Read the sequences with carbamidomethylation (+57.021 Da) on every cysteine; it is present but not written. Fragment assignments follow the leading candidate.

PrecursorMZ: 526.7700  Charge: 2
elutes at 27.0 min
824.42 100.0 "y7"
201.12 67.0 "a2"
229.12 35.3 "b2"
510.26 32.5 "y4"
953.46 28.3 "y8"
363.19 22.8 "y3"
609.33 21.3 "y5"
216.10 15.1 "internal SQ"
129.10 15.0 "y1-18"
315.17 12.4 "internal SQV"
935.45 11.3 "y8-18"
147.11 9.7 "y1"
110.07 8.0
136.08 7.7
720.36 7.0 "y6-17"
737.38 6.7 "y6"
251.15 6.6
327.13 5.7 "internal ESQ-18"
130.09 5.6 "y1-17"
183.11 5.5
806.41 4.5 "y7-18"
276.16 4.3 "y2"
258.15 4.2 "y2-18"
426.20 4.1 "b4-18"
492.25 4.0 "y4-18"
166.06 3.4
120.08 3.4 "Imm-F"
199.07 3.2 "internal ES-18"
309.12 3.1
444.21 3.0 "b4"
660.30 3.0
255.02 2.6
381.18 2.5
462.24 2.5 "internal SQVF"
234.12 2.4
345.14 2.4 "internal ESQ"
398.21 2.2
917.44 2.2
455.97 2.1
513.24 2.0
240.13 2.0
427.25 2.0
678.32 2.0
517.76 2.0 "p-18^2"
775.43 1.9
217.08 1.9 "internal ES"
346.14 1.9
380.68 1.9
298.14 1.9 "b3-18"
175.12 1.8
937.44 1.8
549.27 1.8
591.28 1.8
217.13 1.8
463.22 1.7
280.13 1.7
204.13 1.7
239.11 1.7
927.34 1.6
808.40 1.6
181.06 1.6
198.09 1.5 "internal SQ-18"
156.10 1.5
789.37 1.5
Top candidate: VESQVFSEK - secure, 99%
PTMs: none
Formula: C46H73N11O17
Error: +6.5 ppm
Explained intensity: 83%
Backbone bonds with an ion: 8 of 8
Protein's organism: Homo sapiens
Neutral mass: 1051.525 Da
Order not fixed by the main ion series: none

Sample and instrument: Taxon: Homo sapiens. Ion dissociation was performed by HCD.